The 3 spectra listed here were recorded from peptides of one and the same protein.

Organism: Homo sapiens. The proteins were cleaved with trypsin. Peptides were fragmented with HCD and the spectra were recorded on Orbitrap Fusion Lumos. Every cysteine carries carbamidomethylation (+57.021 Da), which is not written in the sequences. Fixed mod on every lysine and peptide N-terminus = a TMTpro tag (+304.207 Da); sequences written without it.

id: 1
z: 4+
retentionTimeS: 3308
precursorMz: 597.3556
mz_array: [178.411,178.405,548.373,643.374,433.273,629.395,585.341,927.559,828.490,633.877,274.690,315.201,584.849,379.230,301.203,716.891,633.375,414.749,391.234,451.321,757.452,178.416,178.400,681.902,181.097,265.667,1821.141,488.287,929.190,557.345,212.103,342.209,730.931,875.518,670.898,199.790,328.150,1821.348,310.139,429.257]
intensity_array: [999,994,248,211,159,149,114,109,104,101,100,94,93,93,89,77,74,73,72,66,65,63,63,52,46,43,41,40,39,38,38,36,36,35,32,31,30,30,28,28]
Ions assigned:
| m/z | ion |
|---|---|
| 274.690 | y(2)++ |
| 310.139 | int PTE-H2O |
| 328.150 | int PTE |
| 391.234 | int VPPP |
| 429.257 | y(5)-H2O++ |
| 433.273 | b(2) |
| 451.321 | y(1) |
| 488.287 | int PPPPV |
| 548.373 | y(2) |
| 584.849 | y(8)++ |
| 585.341 | int PPPPPV |
| 629.395 | b(4) |
| 633.375 | y(9)++ |
| 633.877 | y(9)++ isotope |
| 681.902 | y(10)++ |
| 757.452 | b(5) |
| 828.490 | b(6) |
| 875.518 | y(5) |
| 927.559 | b(7) |
Likeliest peptide: AGPVQAVPPPPPVPTEPK
P(correct): 0.99
Other candidates: n/a

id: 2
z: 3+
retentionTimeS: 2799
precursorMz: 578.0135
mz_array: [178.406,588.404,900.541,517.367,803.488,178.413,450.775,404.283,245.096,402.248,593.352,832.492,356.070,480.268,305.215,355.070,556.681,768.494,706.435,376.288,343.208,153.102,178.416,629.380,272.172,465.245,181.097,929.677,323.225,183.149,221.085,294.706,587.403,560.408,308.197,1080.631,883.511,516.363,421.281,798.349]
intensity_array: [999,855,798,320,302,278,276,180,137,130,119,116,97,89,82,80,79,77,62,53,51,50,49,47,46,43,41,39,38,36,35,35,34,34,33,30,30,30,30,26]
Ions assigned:
| m/z | ion |
|---|---|
| 245.096 | int PM[+15.9949] |
| 272.172 | y(2) |
| 305.215 | whole tag |
| 308.197 | int PPI |
| 343.208 | y(3) |
| 376.288 | a(1) |
| 402.248 | y(7)++ |
| 404.283 | b(1) |
| 421.281 | int PPII |
| 450.775 | y(8)++ |
| 480.268 | y(4) |
| 517.367 | b(2) |
| 556.681 | p-CH4SO+++ |
| 560.408 | a(3) |
| 588.404 | b(3) |
| 593.352 | y(5) |
| 629.380 | int PPIIHA |
| 706.435 | y(6) |
| 768.494 | b(5)-CH4SO |
| 803.488 | y(7) |
| 832.492 | b(5) |
| 883.511 | y(8)-NH3 |
| 900.541 | y(8) |
| 1080.631 | y(10)-CH4SO |
Likeliest peptide: VIAPM[+15.9949]PPIIHAPR
P(correct): 0.95
Other candidates: n/a

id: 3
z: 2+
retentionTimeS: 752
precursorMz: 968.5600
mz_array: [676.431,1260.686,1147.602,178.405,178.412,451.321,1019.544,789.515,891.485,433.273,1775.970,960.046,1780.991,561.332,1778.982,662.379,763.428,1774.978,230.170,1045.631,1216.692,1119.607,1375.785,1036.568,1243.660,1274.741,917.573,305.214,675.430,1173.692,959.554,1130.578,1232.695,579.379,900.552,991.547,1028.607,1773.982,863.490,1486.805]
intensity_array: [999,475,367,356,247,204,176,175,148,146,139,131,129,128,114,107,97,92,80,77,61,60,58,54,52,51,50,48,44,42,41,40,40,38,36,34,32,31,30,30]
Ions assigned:
| m/z | ion |
|---|---|
| 305.214 | whole tag |
| 433.273 | b(1) |
| 451.321 | y(1) |
| 561.332 | b(2) |
| 579.379 | y(2) |
| 662.379 | b(3) |
| 676.431 | y(3) |
| 763.428 | b(4) |
| 789.515 | y(4) |
| 863.490 | a(5) |
| 891.485 | b(5) |
| 900.552 | y(5)-NH3 |
| 917.573 | y(5) |
| 959.554 | p-H2O++ |
| 960.046 | p-NH3++ |
| 991.547 | a(6) |
| 1019.544 | b(6) |
| 1028.607 | y(6)-NH3 |
| 1045.631 | y(6) |
| 1119.607 | a(7) |
| 1130.578 | b(7)-NH3 |
| 1147.602 | b(7) |
| 1173.692 | y(7) |
| 1232.695 | a(8) |
| 1243.660 | b(8)-NH3 |
| 1260.686 | b(8) |
| 1274.741 | y(8) |
| 1375.785 | y(9) |
Likeliest peptide: QQTTQQQLPQK
P(correct): 0.99
Other candidates: n/a

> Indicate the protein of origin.
Splicing factor 3A subunit 1 (SF3A1, Q15459).

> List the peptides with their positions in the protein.
AGPVQAVPPPPPVPTEPK (3-20), QQTTQQQLPQK (121-131), VIAPMPPIIHAPR (613-625).

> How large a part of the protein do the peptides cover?
5% coverage, from 42 of 793 residues.